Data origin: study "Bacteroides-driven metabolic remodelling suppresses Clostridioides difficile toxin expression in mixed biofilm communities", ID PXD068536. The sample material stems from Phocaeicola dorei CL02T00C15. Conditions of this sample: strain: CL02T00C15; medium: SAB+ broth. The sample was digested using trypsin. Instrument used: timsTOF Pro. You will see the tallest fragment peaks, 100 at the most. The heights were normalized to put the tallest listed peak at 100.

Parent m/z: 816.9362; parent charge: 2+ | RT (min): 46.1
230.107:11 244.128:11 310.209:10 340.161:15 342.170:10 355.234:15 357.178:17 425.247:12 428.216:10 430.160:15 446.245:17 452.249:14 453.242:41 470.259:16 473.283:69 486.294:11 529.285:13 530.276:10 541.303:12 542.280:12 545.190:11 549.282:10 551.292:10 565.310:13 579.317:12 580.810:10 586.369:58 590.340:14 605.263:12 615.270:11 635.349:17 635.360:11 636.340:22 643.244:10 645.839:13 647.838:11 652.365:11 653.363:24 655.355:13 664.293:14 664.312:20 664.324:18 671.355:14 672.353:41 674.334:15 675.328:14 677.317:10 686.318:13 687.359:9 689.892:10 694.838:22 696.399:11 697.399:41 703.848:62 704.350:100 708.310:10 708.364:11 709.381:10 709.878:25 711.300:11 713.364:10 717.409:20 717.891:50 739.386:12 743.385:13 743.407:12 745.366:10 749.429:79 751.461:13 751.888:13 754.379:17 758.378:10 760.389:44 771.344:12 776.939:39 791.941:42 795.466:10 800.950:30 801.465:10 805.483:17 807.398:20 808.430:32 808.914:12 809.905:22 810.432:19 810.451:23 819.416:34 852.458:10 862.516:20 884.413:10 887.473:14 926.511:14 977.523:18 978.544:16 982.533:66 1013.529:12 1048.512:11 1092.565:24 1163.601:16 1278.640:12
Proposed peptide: ILQDADDIYIQGLR
Est. probability: 99%
Modified residues: none; Molecular formula: C72H117N19O24; Matched intensity: 32%; Protein's organism: Phocaeicola dorei; Measured neutral mass: 1631.858 Da
Marked peaks: 355.234 [b3]; 357.178 [int(LQD)]; 428.216 [int(LQDA)]; 452.249 [b4-H2O]; 470.259 [b4]; 473.283 [y4]; 541.303 [b5]; 586.369 [y5]; 694.838 [y12-H2O²⁺]; 703.848 [y12²⁺]; 704.350 [y12²⁺ isotope]; 749.429 [y6]; 760.389 [y13²⁺]; 771.344 [b7]; 808.430 [parent-NH3²⁺]; 862.516 [y7]; 1092.565 [y9]; 1163.601 [y10]; 1278.640 [y11]